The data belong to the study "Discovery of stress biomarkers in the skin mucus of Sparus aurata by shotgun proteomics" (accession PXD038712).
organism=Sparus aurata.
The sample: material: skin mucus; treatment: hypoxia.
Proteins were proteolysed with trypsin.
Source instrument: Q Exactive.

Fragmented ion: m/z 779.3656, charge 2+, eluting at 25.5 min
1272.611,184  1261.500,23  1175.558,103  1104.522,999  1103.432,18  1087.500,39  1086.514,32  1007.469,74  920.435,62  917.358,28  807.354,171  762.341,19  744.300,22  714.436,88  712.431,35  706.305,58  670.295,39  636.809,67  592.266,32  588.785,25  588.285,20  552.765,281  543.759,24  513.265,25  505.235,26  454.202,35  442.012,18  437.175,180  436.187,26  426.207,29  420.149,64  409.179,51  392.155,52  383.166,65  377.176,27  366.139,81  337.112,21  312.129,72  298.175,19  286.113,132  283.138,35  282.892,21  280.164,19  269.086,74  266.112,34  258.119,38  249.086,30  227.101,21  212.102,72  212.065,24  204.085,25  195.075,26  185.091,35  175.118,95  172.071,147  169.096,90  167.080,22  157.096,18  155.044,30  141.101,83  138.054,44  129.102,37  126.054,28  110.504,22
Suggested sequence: GNNPAPSITNSQSDR
P(correct): 99%
Modified residues: none
Molecular formula: C61H100N22O26
Bonds covered: 12 of 14
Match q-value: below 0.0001
Residues whose order the peaks leave open: G1-N2, S13-D14
Interpreted peaks:
PA-CO internal: 141.101
b2-NH3: 155.044
PS-CO internal: 157.096
PS-H2O internal: 167.080
PA internal: 169.096
b2: 172.071
y1: 175.118
PS internal: 185.091
NP internal: 212.102
a3: 258.119
b3-NH3: 269.086
PSI-H2O internal: 280.164
NPA internal: 283.138
b3: 286.113
PSI internal: 298.175
b4-NH3: 366.139
y3: 377.176
b4: 383.166
a5: 426.207
b5-H2O: 436.187
b5-NH3: 437.175
b5: 454.202
y4: 505.235
PSITN internal: 513.265
y10-H2O++: 543.759
y10++: 552.765
y11++: 588.285
y11++ isotope: 588.785
y5: 592.266
y12++: 636.809
y6: 706.305
y7: 807.354
y8: 920.435
y9: 1007.469
y10-H2O: 1086.514
y10-NH3: 1087.500
y10: 1104.522
y11: 1175.558
y12: 1272.611